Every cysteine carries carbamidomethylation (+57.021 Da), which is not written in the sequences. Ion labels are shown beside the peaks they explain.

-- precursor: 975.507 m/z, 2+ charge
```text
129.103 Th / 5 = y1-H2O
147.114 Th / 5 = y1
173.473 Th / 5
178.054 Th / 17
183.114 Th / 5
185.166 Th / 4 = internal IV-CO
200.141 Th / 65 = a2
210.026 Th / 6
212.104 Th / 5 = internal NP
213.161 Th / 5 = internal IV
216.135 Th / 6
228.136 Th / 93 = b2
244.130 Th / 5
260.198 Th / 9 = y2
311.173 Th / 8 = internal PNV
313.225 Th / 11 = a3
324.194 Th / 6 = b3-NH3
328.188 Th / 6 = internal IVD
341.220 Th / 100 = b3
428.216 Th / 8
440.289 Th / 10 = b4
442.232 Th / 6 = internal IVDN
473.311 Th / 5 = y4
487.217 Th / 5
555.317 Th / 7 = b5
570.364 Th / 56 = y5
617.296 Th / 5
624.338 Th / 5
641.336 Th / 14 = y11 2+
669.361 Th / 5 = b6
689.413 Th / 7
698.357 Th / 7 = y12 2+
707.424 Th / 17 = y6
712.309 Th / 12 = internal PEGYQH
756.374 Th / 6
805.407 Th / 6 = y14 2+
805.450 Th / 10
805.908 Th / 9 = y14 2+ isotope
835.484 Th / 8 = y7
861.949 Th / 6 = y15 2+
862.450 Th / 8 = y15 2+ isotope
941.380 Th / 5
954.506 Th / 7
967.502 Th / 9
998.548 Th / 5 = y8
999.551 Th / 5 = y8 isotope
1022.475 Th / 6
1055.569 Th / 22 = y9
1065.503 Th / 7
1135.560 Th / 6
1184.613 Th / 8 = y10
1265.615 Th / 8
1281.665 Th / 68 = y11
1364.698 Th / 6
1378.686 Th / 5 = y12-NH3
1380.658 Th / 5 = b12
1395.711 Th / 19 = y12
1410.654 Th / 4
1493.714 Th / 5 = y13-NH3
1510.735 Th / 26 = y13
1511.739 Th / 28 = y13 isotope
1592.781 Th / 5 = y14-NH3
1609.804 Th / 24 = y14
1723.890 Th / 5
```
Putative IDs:
1. NLIVDNPEGYQHPNVLK - 99%
Modifications: none; Monoisotopic mass: 1949.0007 Da; Bond coverage: 14 of 16

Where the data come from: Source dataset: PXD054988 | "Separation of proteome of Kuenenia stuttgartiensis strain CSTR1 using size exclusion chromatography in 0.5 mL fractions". Sample organism: Candidatus Kuenenia stuttgartensis. Sample conditions: run type: fraction series; strain: CSTR1; material: cell extract; extract: size exclusion fraction F3 (0.5 mL); fraction: F3. The sample was digested using trypsin. Instrument: Orbitrap Fusion, HCD.